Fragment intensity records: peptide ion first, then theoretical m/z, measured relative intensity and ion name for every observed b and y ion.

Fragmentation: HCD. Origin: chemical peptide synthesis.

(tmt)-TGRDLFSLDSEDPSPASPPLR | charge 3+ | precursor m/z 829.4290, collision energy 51
175.1190 ... 100 [y1+]
193.1315 ... 2 [y3++]
272.6739 ... 18 [b3++]
288.2030 ... 5 [y2+]
330.1873 ... 54 [b4++]
331.2179 ... 25 [b1+]
385.2558 ... 18 [y3+]
386.7294 ... 7 [b5++]
388.2393 ... 16 [b2+]
460.2636 ... 7 [b6++]
482.3085 ... 61 [y4+]
503.7796 ... 7 [b7++]
544.3405 ... 20 [b3+]
560.3217 ... 5 [b8++]
569.3406 ... 25 [y5+]
617.8351 ... 23 [b9++]
640.3777 ... 20 [y6+]
659.3674 ... 16 [b4+]
661.3511 ... 2 [b10++]
725.8724 ... 2 [b11++]
737.4304 ... 27 [y7+]
772.4515 ... 4 [b5+]
783.3859 ... 7 [b12++]
784.3835 ... 2 [y15++]
824.4625 ... 9 [y8+]
919.5199 ... 5 [b6+]
921.5153 ... 27 [y9+]
1006.5519 ... 7 [b7+]
1078.5345 ... 5 [y20++]
1234.6630 ... 7 [b9+]

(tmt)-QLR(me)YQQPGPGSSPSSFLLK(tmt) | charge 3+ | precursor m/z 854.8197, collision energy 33
321.2184 ... 6 [b3++]
358.2288 ... 9 [b1+]
376.2757 ... 65 [y1+]
466.7794 ... 13 [b5++]
489.3598 ... 58 [y2+]
510.8182 ... 21 [y7++]
530.8087 ... 61 [b6++]
554.3342 ... 4 [y8++]
579.3351 ... 14 [b7++]
602.4438 ... 33 [y3+]
607.8458 ... 47 [b8++]
674.8873 ... 44 [y11++]
684.8829 ... 26 [b10++]
703.3981 ... 6 [y12++]
728.3989 ... 42 [b11++]
749.5123 ... 21 [y4+]
751.9244 ... 100 [y13++]
771.9149 ... 84 [b12++]
815.9537 ... 6 [y14++]
836.5443 ... 26 [y5+]
863.9573 ... 19 [b14++]
907.4733 ... 16 [b15++]
923.5764 ... 16 [y6+]
932.5515 ... 14 [b5+]
981.0076 ... 24 [b16++]
1020.6291 ... 91 [y7+]
1037.5496 ... 16 [b17++]
1060.6101 ... 62 [b6+]
1094.0917 ... 6 [b18++]
1103.1151 ... 8 [y18++]
1107.6611 ... 19 [y8+]
1214.6843 ... 13 [b8+]
1251.7146 ... 7 [y10+]
1348.7673 ... 13 [y11+]
1405.7888 ... 5 [y12+]
1455.7905 ... 6 [b11+]
1502.8416 ... 12 [y13+]
1542.8226 ... 13 [b12+]

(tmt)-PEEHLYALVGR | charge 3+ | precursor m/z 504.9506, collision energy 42
175.1190 ... 19 [y1+]
232.1404 ... 8 [y2+]
331.2088 ... 10 [y3+]
361.6872 ... 56 [b4++]
418.2292 ... 8 [b5++]
444.2929 ... 15 [y4+]
456.2656 ... 34 [b2+]
499.7609 ... 2 [b6++]
515.3300 ... 34 [y5+]
535.2794 ... 1 [b7++]
585.3082 ... 100 [b3+]
678.3933 ... 43 [y6+]
722.3671 ... 21 [b4+]
791.4774 ... 11 [y7+]
835.4511 ... 1 [b5+]